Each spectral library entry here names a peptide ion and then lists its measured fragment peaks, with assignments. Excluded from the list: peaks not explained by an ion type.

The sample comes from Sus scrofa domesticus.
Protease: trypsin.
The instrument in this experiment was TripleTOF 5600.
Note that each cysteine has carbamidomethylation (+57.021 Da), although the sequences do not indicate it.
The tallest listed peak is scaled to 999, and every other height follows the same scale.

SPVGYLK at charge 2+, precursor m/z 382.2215
129.102 Th, 29 (y1-H2O+)
130.086 Th, 22 (y1-NH3+)
136.075 Th, 26 (imm Y)
147.112 Th, 59 (y1+)
157.097 Th, 133 (a2+)
169.133 Th, 35 (internal PV-CO)
185.092 Th, 124 (b2+)
193.096 Th, 16 (internal GY-CO)
197.128 Th, 28 (internal PV)
221.092 Th, 22 (internal GY)
242.187 Th, 11 (y2-H2O+)
254.150 Th, 24 (internal PVG)
260.197 Th, 91 (y2+)
266.149 Th, 18 (b3-H2O+)
284.160 Th, 72 (b3+)
290.178 Th, 29 (y5++)
320.159 Th, 71 (internal VGY)
334.175 Th, 18 (internal GYL)
338.706 Th, 665 (y6++)
341.182 Th, 21 (b4+)
373.216 Th, 87 (precursor-H2O++)
405.250 Th, 24 (y3-H2O+)
417.214 Th, 45 (internal PVGY)
423.259 Th, 54 (y3+)
433.244 Th, 23 (internal VGYL)
476.252 Th, 23 (a5+)
480.281 Th, 735 (y4+)
504.243 Th, 36 (b5+)
530.297 Th, 33 (internal PVGYL)
579.349 Th, 999 (y5+)
589.336 Th, 42 (a6+)
599.317 Th, 18 (b6-H2O+)
617.329 Th, 46 (b6+)
676.402 Th, 218 (y6+)
Conf.: high, 99%